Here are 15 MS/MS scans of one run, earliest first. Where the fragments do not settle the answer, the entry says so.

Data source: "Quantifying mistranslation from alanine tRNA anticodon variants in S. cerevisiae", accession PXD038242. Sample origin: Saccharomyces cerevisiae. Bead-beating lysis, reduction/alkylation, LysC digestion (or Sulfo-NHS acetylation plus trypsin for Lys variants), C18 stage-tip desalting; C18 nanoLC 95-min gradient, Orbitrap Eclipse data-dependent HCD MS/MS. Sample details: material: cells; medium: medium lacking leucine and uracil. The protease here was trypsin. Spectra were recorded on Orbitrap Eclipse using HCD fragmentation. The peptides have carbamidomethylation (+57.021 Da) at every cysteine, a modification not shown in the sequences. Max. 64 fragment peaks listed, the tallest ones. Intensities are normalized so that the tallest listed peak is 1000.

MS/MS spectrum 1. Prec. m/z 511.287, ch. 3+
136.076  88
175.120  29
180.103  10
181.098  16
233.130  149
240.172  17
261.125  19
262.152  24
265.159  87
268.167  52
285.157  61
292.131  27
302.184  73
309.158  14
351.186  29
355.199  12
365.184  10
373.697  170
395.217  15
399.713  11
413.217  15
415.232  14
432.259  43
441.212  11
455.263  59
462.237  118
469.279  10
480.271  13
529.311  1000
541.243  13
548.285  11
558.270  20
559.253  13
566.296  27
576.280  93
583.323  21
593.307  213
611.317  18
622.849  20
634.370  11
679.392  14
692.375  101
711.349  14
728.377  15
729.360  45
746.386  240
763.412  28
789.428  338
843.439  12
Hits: none found

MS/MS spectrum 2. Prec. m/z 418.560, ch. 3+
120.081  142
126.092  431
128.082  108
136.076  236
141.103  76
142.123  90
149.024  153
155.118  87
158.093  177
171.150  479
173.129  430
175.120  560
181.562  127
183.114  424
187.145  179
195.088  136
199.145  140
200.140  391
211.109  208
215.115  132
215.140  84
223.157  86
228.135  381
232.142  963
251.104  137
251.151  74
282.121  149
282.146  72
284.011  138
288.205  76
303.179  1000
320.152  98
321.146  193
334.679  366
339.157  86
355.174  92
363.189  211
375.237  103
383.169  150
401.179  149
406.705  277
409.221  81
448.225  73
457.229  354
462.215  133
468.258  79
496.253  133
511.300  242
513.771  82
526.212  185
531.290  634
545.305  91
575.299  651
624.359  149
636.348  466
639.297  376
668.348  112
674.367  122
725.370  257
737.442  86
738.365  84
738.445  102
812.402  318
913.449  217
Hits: unidentified

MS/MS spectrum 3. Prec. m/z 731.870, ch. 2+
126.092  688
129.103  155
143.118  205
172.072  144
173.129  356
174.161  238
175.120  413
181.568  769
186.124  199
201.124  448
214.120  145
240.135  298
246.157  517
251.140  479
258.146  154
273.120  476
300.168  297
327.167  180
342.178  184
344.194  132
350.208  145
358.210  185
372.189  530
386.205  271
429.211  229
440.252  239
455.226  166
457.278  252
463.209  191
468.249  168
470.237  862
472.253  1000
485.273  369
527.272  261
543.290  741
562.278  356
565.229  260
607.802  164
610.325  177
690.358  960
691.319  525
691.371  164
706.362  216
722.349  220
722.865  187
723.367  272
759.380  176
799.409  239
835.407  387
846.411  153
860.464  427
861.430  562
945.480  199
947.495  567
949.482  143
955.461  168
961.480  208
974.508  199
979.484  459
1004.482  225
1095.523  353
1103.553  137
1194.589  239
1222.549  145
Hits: no reliable match

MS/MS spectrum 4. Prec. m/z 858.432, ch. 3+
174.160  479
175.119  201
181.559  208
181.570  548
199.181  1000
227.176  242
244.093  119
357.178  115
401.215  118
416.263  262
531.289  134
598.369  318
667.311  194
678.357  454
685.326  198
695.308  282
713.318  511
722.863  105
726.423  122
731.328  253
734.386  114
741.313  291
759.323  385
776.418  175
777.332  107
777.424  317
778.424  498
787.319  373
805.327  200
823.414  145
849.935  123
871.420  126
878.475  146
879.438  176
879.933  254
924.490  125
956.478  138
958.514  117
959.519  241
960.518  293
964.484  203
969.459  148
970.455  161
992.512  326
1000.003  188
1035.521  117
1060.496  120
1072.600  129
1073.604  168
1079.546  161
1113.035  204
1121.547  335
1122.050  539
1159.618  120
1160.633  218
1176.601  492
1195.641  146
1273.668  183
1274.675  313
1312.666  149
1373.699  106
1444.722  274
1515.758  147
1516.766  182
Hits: unassigned

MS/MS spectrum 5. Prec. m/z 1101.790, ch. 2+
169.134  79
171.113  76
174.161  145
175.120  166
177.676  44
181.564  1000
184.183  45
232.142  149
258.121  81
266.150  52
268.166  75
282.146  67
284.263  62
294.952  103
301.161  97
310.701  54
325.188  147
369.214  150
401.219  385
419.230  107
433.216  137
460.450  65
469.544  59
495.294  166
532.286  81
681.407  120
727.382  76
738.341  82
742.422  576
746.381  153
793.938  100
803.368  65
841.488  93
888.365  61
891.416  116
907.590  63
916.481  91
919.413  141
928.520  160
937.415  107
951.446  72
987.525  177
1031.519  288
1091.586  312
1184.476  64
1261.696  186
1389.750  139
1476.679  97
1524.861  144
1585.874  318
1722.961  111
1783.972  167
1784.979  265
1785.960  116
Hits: no reliable match

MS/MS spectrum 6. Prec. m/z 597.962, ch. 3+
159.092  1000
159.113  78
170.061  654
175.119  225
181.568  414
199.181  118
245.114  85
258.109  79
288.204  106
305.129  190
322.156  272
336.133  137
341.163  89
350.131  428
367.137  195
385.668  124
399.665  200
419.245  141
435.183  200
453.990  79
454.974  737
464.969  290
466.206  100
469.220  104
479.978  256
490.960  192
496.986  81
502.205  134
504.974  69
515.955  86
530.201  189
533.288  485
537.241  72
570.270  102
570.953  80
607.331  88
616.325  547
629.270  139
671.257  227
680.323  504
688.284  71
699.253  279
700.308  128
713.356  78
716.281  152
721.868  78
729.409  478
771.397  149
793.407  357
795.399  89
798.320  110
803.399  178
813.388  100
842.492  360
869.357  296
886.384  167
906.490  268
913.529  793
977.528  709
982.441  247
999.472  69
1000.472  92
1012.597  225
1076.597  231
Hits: unassigned

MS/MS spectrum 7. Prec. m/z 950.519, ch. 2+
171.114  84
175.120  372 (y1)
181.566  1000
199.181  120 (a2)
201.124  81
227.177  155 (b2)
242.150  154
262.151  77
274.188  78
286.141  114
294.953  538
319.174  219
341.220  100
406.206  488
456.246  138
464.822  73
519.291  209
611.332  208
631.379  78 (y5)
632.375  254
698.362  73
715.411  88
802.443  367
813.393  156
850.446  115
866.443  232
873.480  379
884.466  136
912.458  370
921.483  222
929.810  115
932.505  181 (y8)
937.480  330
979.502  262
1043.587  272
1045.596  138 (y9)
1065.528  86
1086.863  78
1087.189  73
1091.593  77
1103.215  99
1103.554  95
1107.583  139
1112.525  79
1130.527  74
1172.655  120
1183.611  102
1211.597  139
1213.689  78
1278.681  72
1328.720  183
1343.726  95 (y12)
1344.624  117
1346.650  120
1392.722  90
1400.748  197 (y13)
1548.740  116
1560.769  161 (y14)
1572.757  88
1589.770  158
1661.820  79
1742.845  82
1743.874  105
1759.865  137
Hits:
#1 ILICGPSNISVDTILER	high, 90%

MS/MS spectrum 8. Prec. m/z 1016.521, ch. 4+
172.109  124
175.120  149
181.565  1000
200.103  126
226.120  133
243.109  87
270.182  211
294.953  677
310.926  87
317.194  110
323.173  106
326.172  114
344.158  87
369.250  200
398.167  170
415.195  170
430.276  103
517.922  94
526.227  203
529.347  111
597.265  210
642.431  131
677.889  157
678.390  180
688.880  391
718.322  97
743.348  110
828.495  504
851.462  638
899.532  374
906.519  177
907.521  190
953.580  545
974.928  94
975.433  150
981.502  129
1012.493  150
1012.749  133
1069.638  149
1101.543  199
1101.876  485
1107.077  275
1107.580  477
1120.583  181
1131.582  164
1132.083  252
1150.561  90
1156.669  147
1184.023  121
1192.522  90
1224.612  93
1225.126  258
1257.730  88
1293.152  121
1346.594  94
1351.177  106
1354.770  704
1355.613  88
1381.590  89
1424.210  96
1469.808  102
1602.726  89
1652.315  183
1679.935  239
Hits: unidentified

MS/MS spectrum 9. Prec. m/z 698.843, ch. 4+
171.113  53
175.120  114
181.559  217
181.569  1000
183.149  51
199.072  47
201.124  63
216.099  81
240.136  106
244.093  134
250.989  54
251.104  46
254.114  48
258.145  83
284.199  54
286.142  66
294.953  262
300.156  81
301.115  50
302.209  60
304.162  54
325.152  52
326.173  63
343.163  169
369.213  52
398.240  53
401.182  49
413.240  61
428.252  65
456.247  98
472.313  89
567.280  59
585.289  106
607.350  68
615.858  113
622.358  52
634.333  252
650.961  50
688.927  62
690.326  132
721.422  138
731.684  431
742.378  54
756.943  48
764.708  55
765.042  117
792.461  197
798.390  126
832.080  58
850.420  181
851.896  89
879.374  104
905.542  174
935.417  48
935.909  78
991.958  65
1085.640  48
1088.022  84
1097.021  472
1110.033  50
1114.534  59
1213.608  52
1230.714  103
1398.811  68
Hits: no peptide assigned

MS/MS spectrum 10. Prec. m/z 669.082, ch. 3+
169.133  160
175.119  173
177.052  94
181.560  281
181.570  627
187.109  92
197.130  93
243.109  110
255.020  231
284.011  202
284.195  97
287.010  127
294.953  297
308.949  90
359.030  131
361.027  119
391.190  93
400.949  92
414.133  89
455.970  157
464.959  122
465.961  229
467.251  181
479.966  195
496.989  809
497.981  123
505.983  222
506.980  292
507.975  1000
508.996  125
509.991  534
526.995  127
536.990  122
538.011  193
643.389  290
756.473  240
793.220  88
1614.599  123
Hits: no peptide assigned

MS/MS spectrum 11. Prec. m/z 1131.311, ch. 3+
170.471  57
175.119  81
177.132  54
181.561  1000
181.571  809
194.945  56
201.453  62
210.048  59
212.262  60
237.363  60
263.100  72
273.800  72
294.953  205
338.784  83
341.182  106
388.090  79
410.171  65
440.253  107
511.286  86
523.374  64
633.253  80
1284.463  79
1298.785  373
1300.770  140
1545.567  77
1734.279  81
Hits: none found

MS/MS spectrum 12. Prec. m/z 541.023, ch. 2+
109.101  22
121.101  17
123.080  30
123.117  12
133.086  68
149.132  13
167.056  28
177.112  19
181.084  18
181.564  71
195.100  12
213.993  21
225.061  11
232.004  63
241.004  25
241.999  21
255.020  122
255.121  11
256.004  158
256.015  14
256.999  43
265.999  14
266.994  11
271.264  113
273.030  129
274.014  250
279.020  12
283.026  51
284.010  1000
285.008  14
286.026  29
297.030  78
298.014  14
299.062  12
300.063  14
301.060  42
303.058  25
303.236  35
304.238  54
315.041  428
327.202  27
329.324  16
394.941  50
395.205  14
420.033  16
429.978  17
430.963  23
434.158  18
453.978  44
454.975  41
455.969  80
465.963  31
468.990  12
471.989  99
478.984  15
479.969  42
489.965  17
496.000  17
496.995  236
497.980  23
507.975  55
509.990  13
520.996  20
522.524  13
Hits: no reliable match

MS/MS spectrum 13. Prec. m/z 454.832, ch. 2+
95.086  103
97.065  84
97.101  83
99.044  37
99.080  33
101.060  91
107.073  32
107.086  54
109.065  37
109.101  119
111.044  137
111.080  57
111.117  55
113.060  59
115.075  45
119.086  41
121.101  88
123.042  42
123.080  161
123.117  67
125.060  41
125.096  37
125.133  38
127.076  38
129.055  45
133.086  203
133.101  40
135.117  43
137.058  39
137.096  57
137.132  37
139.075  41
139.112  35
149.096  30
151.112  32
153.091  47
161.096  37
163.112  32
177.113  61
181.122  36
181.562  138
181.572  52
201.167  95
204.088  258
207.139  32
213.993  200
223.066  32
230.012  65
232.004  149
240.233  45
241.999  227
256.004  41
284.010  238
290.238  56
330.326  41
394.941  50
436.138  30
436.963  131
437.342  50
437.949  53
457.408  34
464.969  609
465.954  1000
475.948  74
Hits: no reliable match

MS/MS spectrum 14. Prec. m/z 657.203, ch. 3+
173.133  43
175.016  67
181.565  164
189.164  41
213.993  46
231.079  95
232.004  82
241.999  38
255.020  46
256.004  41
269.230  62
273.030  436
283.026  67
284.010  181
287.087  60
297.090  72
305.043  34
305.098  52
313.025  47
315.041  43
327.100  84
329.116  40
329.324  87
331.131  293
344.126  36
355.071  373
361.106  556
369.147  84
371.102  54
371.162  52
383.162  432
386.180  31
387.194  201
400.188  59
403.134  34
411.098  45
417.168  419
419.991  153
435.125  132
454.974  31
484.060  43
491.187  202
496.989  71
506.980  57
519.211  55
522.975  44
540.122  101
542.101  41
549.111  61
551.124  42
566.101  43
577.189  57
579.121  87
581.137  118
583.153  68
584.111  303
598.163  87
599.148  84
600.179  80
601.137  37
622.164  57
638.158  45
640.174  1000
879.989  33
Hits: none found

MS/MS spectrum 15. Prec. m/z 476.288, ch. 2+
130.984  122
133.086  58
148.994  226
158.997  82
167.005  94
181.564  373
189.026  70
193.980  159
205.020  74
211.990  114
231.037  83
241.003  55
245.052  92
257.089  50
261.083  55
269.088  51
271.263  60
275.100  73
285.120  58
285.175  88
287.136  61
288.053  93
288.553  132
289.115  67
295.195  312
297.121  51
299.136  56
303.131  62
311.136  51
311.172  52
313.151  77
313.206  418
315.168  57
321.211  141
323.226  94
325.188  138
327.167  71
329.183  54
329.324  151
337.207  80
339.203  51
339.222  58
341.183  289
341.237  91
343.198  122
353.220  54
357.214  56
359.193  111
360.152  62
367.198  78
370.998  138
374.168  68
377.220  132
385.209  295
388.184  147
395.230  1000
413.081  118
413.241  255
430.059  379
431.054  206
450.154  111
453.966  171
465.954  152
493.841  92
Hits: unassigned